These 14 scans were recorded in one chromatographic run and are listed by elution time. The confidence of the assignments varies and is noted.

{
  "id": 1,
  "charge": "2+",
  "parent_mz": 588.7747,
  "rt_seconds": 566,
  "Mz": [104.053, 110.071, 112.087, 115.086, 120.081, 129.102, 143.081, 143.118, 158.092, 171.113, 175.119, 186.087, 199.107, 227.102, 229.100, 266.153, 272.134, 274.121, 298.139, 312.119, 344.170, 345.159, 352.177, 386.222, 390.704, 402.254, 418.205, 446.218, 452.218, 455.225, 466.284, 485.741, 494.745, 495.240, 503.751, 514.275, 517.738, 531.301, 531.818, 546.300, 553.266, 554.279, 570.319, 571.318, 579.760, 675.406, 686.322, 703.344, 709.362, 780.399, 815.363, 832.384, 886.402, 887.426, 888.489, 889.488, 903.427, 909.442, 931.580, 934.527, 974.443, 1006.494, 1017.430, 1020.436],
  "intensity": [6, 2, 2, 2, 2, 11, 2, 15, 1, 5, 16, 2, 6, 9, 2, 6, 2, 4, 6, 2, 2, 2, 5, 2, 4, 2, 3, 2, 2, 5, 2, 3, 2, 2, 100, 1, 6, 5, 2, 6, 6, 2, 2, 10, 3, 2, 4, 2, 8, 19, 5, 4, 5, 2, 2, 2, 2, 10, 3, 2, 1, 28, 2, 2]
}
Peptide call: AAMAEGDERAR (confident)
PTMs: none | Chemical formula: C45H77N17O18S | Calculated monoisotopic mass: 1175.5353 Da | Bonds covered: 7 of 10 | From protein: ROK family protein (Amuc_0590, B2UPF0) | Protein positions: 367-377 | Specificity: one end was not made by the enzyme
Matched peaks: 104.053 = imm. M, 112.087 = imm. R-17, 115.086 = a2, 143.081 = b2, 158.092 = y1-17, 175.119 = y1, 274.121 = b3, 345.159 = b4, 352.177 = y6^2, 402.254 = y3, 452.218 = y8^2, 514.275 = y4-17, 517.738 = y9^2, 531.301 = y4, 686.322 = y6-17, 703.344 = y6, 815.363 = y7-17, 832.384 = y7, 886.402 = y8-17, 903.427 = y8, 1017.430 = y9-17

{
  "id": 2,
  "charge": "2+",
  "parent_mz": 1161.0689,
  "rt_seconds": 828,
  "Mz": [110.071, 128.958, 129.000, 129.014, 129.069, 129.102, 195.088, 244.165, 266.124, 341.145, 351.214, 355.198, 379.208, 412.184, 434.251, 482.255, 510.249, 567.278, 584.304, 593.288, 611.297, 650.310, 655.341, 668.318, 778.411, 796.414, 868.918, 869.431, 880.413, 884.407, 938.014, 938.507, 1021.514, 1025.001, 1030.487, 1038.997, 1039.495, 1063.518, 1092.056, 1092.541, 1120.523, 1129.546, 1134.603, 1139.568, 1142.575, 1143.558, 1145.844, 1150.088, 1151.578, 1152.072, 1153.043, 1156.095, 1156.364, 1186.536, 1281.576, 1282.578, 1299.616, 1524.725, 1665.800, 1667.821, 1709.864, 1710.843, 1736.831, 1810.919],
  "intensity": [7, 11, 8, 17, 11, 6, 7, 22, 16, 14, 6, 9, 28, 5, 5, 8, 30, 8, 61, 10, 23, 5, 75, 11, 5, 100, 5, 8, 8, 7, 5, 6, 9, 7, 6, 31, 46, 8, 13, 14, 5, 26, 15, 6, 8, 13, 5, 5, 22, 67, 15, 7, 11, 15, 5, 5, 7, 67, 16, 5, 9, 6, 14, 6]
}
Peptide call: HGALMTGKPQISNTNDAPNEPK selected as M+1 (confident)
PTMs: none | Chemical formula: C97H158N30O34S | Calculated monoisotopic mass: 2319.1277 Da | Bonds covered: 13 of 21 | From protein: Alpha-1,3-galactosidase A (glaA, B2UL12) | Protein positions: 112-133
Matched peaks: 110.071 = imm. H, 129.102 = y1-18, 195.088 = b2, 244.165 = y2, 266.124 = b3, 341.145 = int. PNE, 351.214 = a4, 355.198 = y3-18, 379.208 = b4, 412.184 = int. APNE, 482.255 = a5, 510.249 = b5, 567.278 = y5-17, 584.304 = y5, 593.288 = b6-18, 611.297 = b6, 650.310 = y12^2, 655.341 = y6, 668.318 = b7, 778.411 = b8-18, 796.414 = b8, 868.918 = b17^2, 884.407 = y8, 1021.514 = b10, 1030.487 = b20-17^2, 1038.997 = b20^2, 1039.495 = b20^2 iso1, 1063.518 = y20^2, 1134.603 = b11, 1151.578 = precursor-18^2, 1152.072 = precursor-18^2 iso1, 1186.536 = y11, 1282.578 = y12-17, 1299.616 = y12, 1524.725 = y14, 1665.800 = b16, 1736.831 = b17

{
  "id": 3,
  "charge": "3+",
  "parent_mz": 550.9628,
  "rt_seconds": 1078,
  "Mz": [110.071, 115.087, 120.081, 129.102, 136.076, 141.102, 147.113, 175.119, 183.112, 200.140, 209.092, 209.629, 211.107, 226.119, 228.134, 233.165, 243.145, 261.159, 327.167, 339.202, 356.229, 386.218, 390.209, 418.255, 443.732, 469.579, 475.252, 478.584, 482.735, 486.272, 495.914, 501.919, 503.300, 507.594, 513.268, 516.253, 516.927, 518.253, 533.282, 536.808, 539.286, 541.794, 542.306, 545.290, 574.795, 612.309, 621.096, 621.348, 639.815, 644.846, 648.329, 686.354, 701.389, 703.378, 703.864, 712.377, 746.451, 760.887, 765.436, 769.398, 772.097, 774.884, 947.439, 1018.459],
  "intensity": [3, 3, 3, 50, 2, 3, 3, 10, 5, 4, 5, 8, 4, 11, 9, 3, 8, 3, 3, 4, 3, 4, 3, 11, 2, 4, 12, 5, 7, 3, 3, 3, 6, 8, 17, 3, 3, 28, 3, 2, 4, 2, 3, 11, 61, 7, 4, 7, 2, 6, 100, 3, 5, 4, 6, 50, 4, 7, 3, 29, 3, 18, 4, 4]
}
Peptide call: INKFLASC[Propionamide]GIDSRR (leaning)
Matched peaks: 120.081 = imm. F, 175.119 = y1, 200.140 = a2, 209.629 = y3^2, 211.107 = b2-17, 228.134 = b2, 233.165 = int. FL-28, 243.145 = b4-18^2, 261.159 = int. FL, 339.202 = b3-17, 356.229 = b3, 418.255 = y3, 475.252 = y12^3, 482.735 = y8^2, 486.272 = b4-17, 503.300 = b4, 513.268 = y13^3, 516.253 = y4-17, 518.253 = y9^2, 533.282 = y4, 545.290 = precursor-17^3, 574.795 = y10^2, 639.815 = y11-17^2, 648.329 = y11^2, 686.354 = y6-17, 703.378 = y6, 703.864 = y12-17^2, 712.377 = y12^2, 760.887 = y13-17^2, 769.398 = y13^2, 947.439 = y8-17

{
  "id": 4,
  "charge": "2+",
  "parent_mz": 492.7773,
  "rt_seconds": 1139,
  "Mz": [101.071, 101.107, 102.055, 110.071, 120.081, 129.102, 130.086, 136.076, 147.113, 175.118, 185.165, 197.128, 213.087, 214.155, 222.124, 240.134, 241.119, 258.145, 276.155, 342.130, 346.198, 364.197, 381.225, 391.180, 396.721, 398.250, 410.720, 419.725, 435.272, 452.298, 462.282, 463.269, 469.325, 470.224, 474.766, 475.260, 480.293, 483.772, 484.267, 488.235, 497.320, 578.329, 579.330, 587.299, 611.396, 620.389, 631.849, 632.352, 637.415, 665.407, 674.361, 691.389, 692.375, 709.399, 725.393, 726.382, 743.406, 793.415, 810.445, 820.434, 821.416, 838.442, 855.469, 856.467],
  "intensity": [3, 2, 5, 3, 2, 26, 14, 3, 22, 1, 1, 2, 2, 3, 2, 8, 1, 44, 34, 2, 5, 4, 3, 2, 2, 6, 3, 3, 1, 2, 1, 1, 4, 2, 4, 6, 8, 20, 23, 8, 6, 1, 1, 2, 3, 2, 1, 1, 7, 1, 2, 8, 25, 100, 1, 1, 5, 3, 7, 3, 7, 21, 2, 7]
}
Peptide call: QLRVPDEK (confident)
PTMs: none | Chemical formula: C42H73N13O14 | Calculated monoisotopic mass: 983.5400 Da | Bonds covered: 6 of 7 | From protein: ROK family protein (Amuc_0590, B2UPF0) | Protein positions: 436-443 | Specificity: one end was not made by the enzyme
Matched peaks: 101.071 = a1, 101.107 = imm. K, 102.055 = imm. E, 129.102 = y1-18, 130.086 = y1-17, 147.113 = y1, 197.128 = int. VP, 213.087 = int. PD, 214.155 = a2, 258.145 = y2-18, 276.155 = y2, 342.130 = int. PDE, 346.198 = b6-18^2, 381.225 = b3-17, 391.180 = y3, 398.250 = b3, 410.720 = b7-18^2, 419.725 = b7^2, 469.325 = a4, 470.224 = y4-18, 480.293 = b4-17, 483.772 = precursor-18^2, 484.267 = precursor-17^2, 488.235 = y4, 497.320 = b4, 587.299 = y5, 691.389 = b6-18, 692.375 = b6-17, 709.399 = b6, 725.393 = y6-18, 726.382 = y6-17, 743.406 = y6, 810.445 = a7, 820.434 = b7-18, 821.416 = b7-17, 838.442 = b7

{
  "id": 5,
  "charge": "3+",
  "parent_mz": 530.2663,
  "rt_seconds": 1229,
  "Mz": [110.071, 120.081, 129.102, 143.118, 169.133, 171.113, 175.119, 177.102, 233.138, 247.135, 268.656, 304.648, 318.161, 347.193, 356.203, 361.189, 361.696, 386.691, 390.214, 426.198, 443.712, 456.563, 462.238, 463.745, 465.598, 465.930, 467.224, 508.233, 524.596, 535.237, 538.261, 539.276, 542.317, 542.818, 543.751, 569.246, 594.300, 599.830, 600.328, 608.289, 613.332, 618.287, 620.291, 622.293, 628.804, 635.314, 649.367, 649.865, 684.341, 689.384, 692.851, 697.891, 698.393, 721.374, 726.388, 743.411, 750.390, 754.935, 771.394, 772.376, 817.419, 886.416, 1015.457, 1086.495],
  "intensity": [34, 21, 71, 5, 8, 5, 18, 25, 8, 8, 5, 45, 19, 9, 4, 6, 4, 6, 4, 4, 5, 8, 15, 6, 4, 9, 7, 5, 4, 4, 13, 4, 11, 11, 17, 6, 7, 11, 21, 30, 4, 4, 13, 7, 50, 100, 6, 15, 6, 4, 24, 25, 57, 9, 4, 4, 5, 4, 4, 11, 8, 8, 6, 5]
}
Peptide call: GFKGLAENHPAYER (confident)
PTMs: none | Chemical formula: C71H105N21O21 | Calculated monoisotopic mass: 1587.7794 Da | Bonds covered: 11 of 13 | From protein: Transcriptional regulator, MarR family with acetyltransferase activity (Amuc_0834, B2UQD2) | Protein positions: 294-307 | Specificity: one end was not made by the enzyme
Matched peaks: 110.071 = imm. H, 120.081 = imm. F, 143.118 = int. GL-28, 171.113 = int. GL, 175.119 = y1, 177.102 = a2, 318.161 = y5^2, 386.691 = y6^2, 390.214 = b4, 443.712 = y7^2, 462.238 = y12^3, 467.224 = y3, 508.233 = y8^2, 524.596 = precursor-17^3, 535.237 = y9-17^2, 538.261 = y4, 543.751 = y9^2, 618.287 = y5-17, 620.291 = y11-17^2, 628.804 = y11^2, 635.314 = y5, 684.341 = y12-17^2, 692.851 = y12^2, 772.376 = y6, 817.419 = b8, 886.416 = y7, 1015.457 = y8, 1086.495 = y9

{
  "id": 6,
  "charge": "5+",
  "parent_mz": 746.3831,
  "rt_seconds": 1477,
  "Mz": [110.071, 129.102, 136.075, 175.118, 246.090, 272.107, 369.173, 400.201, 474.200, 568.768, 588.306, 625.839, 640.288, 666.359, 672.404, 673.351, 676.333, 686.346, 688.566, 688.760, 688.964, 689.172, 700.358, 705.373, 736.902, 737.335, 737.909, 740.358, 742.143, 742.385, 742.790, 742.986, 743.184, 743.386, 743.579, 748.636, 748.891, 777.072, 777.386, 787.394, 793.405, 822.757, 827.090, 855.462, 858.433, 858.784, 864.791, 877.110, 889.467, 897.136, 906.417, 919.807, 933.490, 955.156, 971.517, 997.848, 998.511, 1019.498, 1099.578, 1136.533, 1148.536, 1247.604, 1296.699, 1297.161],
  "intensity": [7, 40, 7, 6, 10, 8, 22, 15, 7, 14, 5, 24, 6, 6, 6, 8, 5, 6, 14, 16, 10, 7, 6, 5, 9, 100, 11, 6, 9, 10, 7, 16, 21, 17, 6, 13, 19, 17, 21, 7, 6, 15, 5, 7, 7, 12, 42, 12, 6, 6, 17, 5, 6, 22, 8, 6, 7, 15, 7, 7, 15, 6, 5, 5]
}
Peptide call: SSDIRLDALQYHSQPRPGKVETLPC[Propionamide]KPCFSQR (fairly confident)
PTMs: propionamide on C25 | Chemical formula: C161H259N49O49S2 | Calculated monoisotopic mass: 3726.8723 Da | Bonds covered: 18 of 31 | From protein: Malate dehydrogenase (Oxaloacetate-decarboxylating) (NADP(+)) (Amuc_2106, B2UPN7) | Protein positions: 2-33
Matched peaks: 110.071 = imm. H, 136.075 = imm. Y, 175.118 = y1, 272.107 = int. PC[Propionamide], 369.173 = y6^2, 400.201 = int. PC[Propionamide]K, 568.768 = y9^2, 640.288 = y5, 688.566 = y29^5, 688.760 = y29^5 iso1, 688.964 = y29^5 iso2, 700.358 = b12^2, 705.373 = y18^3, 737.335 = y6, 740.358 = y12^2, 742.790 = precursor-18^5, 742.986 = precursor-17^5, 743.184 = precursor-17^5 iso1, 743.386 = precursor-17^5 iso2, 777.072 = y20^3, 787.394 = b7, 793.405 = b21^3, 822.757 = y21^3, 827.090 = b22^3, 858.433 = b8, 864.791 = b23^3, 877.110 = y22^3, 897.136 = b24^3, 919.807 = y23^3, 955.156 = b25^3, 971.517 = b9, 997.848 = b26^3, 1019.498 = y26^3, 1099.578 = b10, 1136.533 = y9, 1296.699 = b23^2

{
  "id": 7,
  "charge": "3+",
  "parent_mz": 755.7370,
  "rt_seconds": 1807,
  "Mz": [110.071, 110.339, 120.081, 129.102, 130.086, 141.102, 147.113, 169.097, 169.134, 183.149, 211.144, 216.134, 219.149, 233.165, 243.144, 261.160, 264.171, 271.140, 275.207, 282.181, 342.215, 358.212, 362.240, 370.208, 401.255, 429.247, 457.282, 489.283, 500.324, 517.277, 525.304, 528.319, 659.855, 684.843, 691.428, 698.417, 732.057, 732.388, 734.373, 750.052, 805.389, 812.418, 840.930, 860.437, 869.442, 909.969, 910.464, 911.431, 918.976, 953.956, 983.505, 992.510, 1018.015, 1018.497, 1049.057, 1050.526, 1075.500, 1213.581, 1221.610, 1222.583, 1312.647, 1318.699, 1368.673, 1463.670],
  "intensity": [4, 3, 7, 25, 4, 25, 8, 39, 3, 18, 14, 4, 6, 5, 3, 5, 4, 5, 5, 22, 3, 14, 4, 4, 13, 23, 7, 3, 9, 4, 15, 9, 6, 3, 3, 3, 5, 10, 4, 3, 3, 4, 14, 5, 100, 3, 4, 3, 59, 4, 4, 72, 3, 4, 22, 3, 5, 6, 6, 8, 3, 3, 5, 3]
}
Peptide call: APIFVGGGVVFGPRPC[Propionamide]DYSKK (leaning)
Matched peaks: 120.081 = imm. F, 129.102 = y1-18, 130.086 = y1-17, 141.102 = a2, 147.113 = y1, 169.097 = b2, 183.149 = int. PI-28, 211.144 = int. PI, 216.134 = int. SK, 233.165 = int. IF-28, 261.160 = int. IF, 264.171 = b3-18, 271.140 = int. VGGG, 275.207 = y2, 282.181 = b3, 358.212 = int. PIF, 362.240 = y3, 401.255 = a4, 429.247 = b4, 457.282 = int. PIFV, 500.324 = a5, 525.304 = y4, 528.319 = b5, 684.843 = y11^2, 732.057 = y20^3, 732.388 = y20^3 iso1, 734.373 = y12^2, 750.052 = precursor-17^3, 812.418 = y14^2, 840.930 = y15^2, 860.437 = y16-18^2, 869.442 = y16^2, 909.969 = y17-18^2, 910.464 = y17-17^2, 911.431 = y7, 918.976 = y17^2, 983.505 = y18-18^2, 992.510 = y18^2, 1049.057 = y19^2, 1221.610 = y10, 1368.673 = y11

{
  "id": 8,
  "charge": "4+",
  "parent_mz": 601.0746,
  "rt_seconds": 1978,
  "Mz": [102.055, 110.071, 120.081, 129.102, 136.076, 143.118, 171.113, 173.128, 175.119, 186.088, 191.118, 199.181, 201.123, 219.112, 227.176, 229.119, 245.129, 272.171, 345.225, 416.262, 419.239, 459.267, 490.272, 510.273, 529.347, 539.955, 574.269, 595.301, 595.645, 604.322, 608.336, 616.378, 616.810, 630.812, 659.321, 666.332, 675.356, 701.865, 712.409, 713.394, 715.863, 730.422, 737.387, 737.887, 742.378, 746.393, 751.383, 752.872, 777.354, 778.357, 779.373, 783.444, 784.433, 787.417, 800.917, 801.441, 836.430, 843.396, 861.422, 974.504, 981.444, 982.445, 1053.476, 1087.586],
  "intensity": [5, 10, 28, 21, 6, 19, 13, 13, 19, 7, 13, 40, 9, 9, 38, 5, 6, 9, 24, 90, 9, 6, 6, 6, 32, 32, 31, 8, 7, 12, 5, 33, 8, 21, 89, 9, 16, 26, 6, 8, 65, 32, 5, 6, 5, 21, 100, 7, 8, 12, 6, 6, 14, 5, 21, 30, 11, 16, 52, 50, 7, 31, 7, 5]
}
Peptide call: AVISVHC[Propionamide]HNDLGLAVANSLAAVR (leaning)
Matched peaks: 110.071 = imm. H, 143.118 = a2, 171.113 = b2, 173.128 = int. IS-28, 175.119 = y1, 186.088 = int. AN, 201.123 = int. IS, 229.119 = int. DL, 345.225 = y3, 416.262 = y4, 529.347 = y5, 574.269 = b10^2, 616.378 = y6, 630.812 = b11^2, 659.321 = b12^2, 712.409 = y7-18, 713.394 = y7-17, 715.863 = b13^2, 730.422 = y7, 742.378 = b14-18^2, 751.383 = b14^2, 783.444 = y8-18, 784.433 = y8-17, 800.917 = b15^2, 836.430 = b16^2

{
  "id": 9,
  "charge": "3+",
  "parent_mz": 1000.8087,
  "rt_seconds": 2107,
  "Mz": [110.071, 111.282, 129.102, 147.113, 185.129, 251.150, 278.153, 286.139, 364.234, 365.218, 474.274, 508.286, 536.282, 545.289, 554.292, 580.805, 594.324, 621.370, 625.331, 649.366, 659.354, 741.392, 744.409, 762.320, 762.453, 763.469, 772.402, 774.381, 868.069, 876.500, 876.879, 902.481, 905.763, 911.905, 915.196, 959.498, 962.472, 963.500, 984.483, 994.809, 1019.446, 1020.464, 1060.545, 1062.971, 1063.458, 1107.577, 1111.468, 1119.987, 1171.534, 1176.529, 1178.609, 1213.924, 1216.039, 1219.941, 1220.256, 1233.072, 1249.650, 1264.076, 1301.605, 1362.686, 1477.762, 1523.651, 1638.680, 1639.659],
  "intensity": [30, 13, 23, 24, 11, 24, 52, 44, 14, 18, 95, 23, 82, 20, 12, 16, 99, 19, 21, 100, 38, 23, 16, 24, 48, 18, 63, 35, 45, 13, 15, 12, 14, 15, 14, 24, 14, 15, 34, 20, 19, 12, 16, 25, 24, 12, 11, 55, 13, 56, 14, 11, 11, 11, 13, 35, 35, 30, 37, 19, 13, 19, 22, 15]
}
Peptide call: DGIIHLINSGSAALDGCM[Oxidation]ACT[Dehydrated]GKDGQPVMK (doubtful)
Matched peaks: 110.071 = imm. H, 129.102 = y1-18, 147.113 = y1, 185.129 = int. AL, 251.150 = int. IH, 278.153 = y2, 286.139 = b3, 364.234 = int. IIH, 474.274 = y4, 508.286 = a5, 536.282 = b5, 545.289 = b11-18^2, 554.292 = b11^2, 580.805 = b12-18^2, 621.370 = a6, 625.331 = b13^2, 649.366 = b6, 659.354 = y6, 762.320 = y15^2, 762.453 = b7, 774.381 = y7, 876.500 = b8, 902.481 = y8, 905.763 = y27^3, 911.905 = y18^2, 959.498 = y9, 994.809 = precursor-18^3, 1019.446 = y21^2, 1062.971 = y22^2, 1107.577 = b11, 1111.468 = y23-17^2, 1119.987 = y23^2, 1171.534 = b24^2, 1176.529 = y24^2, 1178.609 = b12, 1233.072 = y25^2, 1249.650 = b13, 1264.076 = b26^2, 1301.605 = y26^2, 1477.762 = b15, 1523.651 = y15, 1638.680 = y16

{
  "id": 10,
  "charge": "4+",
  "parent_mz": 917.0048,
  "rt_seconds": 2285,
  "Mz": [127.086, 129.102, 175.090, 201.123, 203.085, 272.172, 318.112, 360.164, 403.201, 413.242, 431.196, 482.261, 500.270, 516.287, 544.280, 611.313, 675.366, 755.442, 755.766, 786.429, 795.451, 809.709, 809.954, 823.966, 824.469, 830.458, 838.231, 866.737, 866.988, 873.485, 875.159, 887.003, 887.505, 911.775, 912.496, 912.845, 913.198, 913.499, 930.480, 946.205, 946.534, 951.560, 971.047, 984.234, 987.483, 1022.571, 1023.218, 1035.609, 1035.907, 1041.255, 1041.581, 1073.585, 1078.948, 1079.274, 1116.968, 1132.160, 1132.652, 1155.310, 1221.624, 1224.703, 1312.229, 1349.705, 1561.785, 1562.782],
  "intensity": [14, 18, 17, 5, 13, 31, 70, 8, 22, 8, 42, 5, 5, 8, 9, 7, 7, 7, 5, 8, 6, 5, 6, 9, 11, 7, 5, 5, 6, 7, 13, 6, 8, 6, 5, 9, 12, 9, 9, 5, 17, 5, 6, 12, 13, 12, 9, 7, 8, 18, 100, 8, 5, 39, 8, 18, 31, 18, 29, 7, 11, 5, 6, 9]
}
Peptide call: AMDLIGDLTLC[Propionamide]GKPILGHVIAIKPGHGPNTELTAK (doubtful)
Matched peaks: 129.102 = y1-18, 175.090 = a2, 201.123 = y2-17, 203.085 = b2, 318.112 = b3, 403.201 = a4, 431.196 = b4, 516.287 = a5, 544.280 = b5, 611.313 = y12^2, 675.366 = y13^2, 823.966 = y16^2, 824.469 = y16^2 iso1, 873.485 = y17^2, 912.496 = b26^3, 930.480 = y9, 946.205 = y27^3, 1041.255 = y30^3, 1078.948 = y31^3, 1132.160 = y22^2, 1132.652 = y22^2 iso1, 1221.624 = y12, 1224.703 = y24^2, 1349.705 = y13

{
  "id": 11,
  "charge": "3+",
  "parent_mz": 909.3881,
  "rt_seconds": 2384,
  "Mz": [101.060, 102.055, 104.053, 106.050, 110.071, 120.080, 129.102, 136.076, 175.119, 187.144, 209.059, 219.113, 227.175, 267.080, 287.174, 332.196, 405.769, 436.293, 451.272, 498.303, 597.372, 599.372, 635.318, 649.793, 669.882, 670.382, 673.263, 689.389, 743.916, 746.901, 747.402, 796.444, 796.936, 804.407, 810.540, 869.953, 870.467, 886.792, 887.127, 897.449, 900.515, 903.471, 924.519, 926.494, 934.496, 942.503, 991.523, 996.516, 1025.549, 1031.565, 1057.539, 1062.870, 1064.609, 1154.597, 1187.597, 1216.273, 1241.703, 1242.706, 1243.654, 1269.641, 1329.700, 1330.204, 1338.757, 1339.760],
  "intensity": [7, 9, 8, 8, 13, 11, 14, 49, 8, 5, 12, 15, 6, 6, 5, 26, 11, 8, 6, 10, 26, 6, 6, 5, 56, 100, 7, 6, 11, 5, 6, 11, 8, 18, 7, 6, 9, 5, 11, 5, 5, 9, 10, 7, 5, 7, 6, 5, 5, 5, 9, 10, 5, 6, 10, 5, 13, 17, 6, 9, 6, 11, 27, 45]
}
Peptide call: IRLDVPTETEDMMNATDYEEYCS selected as M+1 (fairly confident)
PTMs: none | Chemical formula: C113H173N27O45S3 | Calculated monoisotopic mass: 2724.1241 Da | Bonds covered: 8 of 22 | From protein: Glycine cleavage system H protein (gcvH, B2UNH3) | Protein positions: 104-126
Matched peaks: 102.055 = imm. E, 104.053 = imm. M, 106.050 = y1, 136.076 = imm. Y, 209.059 = y2, 498.303 = b4, 597.372 = b5, 635.318 = b11^2, 924.519 = b8, 1025.549 = b9, 1154.597 = b10, 1269.641 = b11

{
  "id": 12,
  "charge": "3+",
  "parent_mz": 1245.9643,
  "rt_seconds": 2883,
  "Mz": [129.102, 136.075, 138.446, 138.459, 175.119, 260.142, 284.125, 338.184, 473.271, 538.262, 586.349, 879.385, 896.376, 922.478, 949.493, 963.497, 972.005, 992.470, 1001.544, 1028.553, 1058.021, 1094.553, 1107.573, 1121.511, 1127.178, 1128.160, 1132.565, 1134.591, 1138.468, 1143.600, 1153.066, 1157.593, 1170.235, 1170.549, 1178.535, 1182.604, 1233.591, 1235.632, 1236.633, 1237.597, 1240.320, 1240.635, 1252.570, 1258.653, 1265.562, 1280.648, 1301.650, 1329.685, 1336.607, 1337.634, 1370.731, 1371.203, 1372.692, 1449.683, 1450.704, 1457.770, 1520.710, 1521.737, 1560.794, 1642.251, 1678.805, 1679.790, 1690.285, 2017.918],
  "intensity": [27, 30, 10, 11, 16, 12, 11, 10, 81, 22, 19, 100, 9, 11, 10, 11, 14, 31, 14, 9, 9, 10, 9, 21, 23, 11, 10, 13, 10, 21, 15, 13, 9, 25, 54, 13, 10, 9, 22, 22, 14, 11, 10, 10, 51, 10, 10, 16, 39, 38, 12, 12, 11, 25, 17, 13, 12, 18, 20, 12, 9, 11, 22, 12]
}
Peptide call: MKPVIGYTLGDQSGIGPEVISAALASGELPEDAEYR selected as M+2 (fairly confident)
PTMs: none | Chemical formula: C164H261N41O56S | Calculated monoisotopic mass: 3732.8557 Da | Bonds covered: 17 of 35 | From protein: 4-hydroxythreonine-4-phosphate dehydrogenase (Amuc_1477, B2UL26) | Protein positions: 1-36
Matched peaks: 136.075 = imm. Y, 175.119 = y1, 260.142 = b2, 284.125 = int. GPE, 338.184 = y2, 538.262 = y4, 879.385 = y7, 922.478 = b18^2, 963.497 = b19-17^2, 972.005 = b19^2, 992.470 = y8, 1028.553 = b20^2, 1107.573 = b22^2, 1121.511 = y9, 1134.591 = b23-17^2, 1157.593 = b11-18, 1178.535 = y10, 1265.562 = y11, 1336.607 = y12, 1337.634 = y26^2, 1372.692 = b13-18, 1449.683 = y13, 1520.710 = y14, 1560.794 = b15, 1678.805 = y16

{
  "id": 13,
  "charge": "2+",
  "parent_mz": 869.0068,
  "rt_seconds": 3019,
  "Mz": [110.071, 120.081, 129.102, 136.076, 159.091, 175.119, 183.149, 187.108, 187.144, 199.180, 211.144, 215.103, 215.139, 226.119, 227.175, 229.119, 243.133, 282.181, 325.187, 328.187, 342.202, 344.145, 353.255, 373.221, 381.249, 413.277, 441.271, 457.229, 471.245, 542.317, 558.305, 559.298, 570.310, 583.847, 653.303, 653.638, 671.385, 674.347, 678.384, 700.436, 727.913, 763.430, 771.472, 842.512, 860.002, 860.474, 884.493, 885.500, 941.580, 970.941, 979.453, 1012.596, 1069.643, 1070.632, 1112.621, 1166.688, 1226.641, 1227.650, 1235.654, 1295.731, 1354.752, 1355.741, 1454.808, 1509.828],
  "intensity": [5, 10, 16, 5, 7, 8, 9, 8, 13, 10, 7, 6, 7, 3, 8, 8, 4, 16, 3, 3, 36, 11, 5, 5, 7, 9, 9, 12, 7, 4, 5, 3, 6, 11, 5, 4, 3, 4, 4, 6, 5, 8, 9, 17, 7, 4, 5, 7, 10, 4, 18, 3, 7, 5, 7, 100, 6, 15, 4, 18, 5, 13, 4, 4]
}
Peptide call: LLDVEPGAVAAALEVIR selected as M+1 (confident)
PTMs: none | Chemical formula: C78H134N20O24 | Calculated monoisotopic mass: 1734.9880 Da | Bonds covered: 10 of 16 | From protein: RNA polymerase, sigma 54 subunit, RpoN (Amuc_0021, B2UL79) | Protein positions: 217-233
Matched peaks: 175.119 = y1, 187.108 = int. DV-28, 199.180 = a2, 215.103 = int. DV, 215.139 = int. LE-28, 226.119 = int. PGA, 227.175 = b2, 229.119 = int. LD, 243.133 = int. LE, 325.187 = int. PGAV, 328.187 = int. LDV, 342.202 = b3, 344.145 = int. DVE, 413.277 = a4, 441.271 = b4, 457.229 = int. LDVE, 542.317 = a5, 570.310 = b5, 583.847 = y12^2, 700.436 = y6, 771.472 = y7, 842.512 = y8, 941.580 = y9, 1069.643 = y11, 1166.688 = y12, 1295.731 = y13, 1509.828 = y15

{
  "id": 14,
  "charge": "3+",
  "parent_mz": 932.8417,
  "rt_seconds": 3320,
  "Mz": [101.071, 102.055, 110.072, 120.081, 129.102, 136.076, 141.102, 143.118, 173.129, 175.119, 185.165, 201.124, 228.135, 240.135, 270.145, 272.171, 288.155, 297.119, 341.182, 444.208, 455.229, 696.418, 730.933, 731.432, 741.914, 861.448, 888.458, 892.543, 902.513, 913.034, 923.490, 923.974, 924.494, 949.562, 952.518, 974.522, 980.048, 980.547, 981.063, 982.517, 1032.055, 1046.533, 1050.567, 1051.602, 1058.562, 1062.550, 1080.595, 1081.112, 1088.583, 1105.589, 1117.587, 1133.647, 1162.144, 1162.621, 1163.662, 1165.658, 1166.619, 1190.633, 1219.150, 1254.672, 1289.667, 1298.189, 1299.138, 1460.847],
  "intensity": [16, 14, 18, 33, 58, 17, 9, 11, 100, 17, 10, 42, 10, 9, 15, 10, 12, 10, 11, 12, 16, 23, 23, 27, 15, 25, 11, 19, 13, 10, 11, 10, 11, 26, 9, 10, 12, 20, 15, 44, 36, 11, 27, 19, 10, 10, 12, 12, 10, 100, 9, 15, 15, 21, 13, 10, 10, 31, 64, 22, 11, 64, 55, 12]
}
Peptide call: SISAGGIFVTSAIAREFNIPFLEAER selected as M+1 (fairly confident)
PTMs: none | Chemical formula: C127H199N33O38 | Calculated monoisotopic mass: 2794.4654 Da | Bonds covered: 13 of 25 | From protein: Cell division protein FtsA (Amuc_1101, B2UR42) | Protein positions: 186-211
Matched peaks: 102.055 = imm. E, 120.081 = imm. F, 173.129 = a2, 175.119 = y1, 201.124 = b2, 228.135 = int. NI, 270.145 = b3-18, 288.155 = b3, 341.182 = b4-18, 455.229 = b6-18, 861.448 = y7, 888.458 = y15^2, 923.490 = y16-17^2, 974.522 = y8, 982.517 = y17^2, 1032.055 = y18^2, 1088.583 = y9, 1105.589 = y19^2, 1162.144 = y20^2, 1190.633 = y21^2, 1219.150 = y22^2, 1254.672 = y23^2, 1289.667 = y24-17^2, 1298.189 = y24^2

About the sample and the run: The sample originates from Akkermansia muciniphila ATCC BAA-835. The sample: strain: MucT (ATCC BAA-835); material: cells; medium: basal medium; treatment: vehicle control; time: 21 h. The digest was prepared with trypsin. These are HCD spectra acquired on Orbitrap Exploris 480.